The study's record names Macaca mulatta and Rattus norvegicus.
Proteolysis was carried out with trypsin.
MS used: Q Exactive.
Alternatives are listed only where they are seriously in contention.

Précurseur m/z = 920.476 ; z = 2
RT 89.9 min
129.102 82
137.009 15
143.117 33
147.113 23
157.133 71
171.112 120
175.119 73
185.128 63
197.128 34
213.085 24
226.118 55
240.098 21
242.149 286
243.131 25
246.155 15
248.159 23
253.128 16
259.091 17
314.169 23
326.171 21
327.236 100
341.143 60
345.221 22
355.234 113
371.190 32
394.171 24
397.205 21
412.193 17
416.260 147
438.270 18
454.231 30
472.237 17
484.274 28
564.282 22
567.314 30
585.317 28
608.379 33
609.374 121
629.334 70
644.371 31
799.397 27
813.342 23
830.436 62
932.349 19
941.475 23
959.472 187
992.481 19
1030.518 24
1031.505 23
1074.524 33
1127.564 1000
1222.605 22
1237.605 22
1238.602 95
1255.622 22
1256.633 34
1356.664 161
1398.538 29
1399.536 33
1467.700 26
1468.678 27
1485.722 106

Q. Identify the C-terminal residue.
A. It is arginine (R).

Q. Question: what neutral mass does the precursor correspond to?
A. That works out to 1838.937 Da: (m/z − 1.00728) × 2.

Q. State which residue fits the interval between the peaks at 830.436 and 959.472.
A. A difference of 129.036 is observed; it matches glutamine (Q) with deamidation, residue mass 129.043.

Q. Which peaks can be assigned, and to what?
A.
  1127.564 y_11
  242.149 b_3
  959.472 y_9
  1356.664 y_13
  416.260 y_4
  171.112 b_2
  355.234 b_4
  1485.722 y_14
  327.236 a_4
  1238.602 y_12-NH3
  175.119 y_1
  157.133 internal AI-CO
  185.128 internal AI
  830.436 y_8
  226.118 internal QP
  1256.633 y_12 isotope
  143.117 a_2
  644.371 y_6
  567.314 b_6-H2O
  484.274 b_5
  585.317 b_6
  1468.678 y_14-NH3
  1467.700 y_14-H2O
  243.131 internal IE
  1030.518 y_10
  314.169 internal AIE
  941.475 y_9-H2O
  1255.622 y_12
  564.282 y_11^2
  1237.605 y_12-H2O
  345.221 y_3
  472.237 internal IETQ
  246.155 y_2

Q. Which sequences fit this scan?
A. AVAIETQPAQ(+0.98)GELDAVAR
Assignment confidence: 0.99

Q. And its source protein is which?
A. Microtubule associated protein 6 (MAP6, A0A5F8AFI8, Macaca mulatta), residues 65 to 82.

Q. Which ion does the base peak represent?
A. Ion: y_11. m/z: 1127.564. Corresponds to the last 11 residues (PAQGELDAVAR), charge 1+.

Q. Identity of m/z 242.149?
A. The peak at m/z 242.149 comes from b_3, that is, the first 3 residues (AVA), charge 1+.